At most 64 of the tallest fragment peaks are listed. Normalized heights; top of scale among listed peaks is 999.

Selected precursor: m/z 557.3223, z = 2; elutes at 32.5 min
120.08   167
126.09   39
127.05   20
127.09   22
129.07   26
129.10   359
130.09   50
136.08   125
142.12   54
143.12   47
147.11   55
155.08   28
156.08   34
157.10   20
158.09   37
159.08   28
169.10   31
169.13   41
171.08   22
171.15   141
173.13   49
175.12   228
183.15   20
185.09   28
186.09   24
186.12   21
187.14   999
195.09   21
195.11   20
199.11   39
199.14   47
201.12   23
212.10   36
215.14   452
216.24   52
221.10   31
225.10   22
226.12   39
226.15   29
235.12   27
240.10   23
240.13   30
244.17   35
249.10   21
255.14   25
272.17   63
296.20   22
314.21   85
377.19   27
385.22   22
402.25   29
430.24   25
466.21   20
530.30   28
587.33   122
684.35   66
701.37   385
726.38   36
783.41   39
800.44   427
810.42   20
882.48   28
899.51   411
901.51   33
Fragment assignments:
mz,ion
175.12,y1
402.25,y3
530.30,y4
587.33,y5
701.37,y6
800.44,y7
899.51,y8
215.14,b2
314.21,b3
158.09,y1-NH3
385.22,y3-NH3
684.35,y6-NH3
783.41,y7-NH3
882.48,y8-NH3
296.20,b3-H2O
187.14,a2
171.15,VV-CO internal
186.09,GQ internal
199.14,VV internal
Possible identities:
  TIVVNGQQVR [firm, 99%]
Modifications: none
Elemental formula: C47H84N16O15
Theoretical neutral mass: 1112.6302 Da
Bonds covered: 7 of 9
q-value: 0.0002
Precursor neutral mass: 1112.630 Da

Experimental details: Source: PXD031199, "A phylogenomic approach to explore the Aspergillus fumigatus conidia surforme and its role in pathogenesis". Recorded for this sample: material: conidial surface peptides (trypsin shaving); medium: potato dextrose agar. The protease used was trypsin. The mass spectrometer was Q Exactive HF.